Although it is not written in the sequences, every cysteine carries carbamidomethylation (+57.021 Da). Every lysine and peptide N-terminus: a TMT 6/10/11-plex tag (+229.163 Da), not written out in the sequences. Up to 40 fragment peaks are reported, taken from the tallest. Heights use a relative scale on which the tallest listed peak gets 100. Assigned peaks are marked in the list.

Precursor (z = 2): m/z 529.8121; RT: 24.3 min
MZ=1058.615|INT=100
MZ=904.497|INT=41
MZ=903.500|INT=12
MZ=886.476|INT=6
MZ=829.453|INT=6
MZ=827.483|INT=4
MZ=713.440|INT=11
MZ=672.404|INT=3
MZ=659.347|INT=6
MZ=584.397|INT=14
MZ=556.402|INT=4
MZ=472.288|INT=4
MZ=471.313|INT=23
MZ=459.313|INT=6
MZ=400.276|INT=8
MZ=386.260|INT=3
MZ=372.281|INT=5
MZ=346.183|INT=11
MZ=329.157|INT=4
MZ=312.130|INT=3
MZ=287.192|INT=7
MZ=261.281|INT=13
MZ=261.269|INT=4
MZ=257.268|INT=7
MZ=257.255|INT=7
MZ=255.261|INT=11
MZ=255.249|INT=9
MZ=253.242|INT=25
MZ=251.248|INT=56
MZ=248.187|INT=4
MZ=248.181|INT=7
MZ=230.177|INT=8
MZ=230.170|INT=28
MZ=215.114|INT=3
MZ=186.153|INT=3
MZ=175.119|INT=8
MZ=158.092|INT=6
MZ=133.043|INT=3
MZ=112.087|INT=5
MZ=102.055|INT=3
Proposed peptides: none found

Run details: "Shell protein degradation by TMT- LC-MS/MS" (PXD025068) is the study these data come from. The material is from Spondylus gaederopus. Experimental condition: material: shell powder; extract: intracrystalline proteins, acid-soluble and acid-insoluble matrix combined; treatment: artificial ageing by heating at 110 °C; tmt channels: heating times 0, 1, 2, 4, 8, 16, 24, 48, 96, 240 h plus blank. enzyme=trypsin. Measured on Q Exactive HF.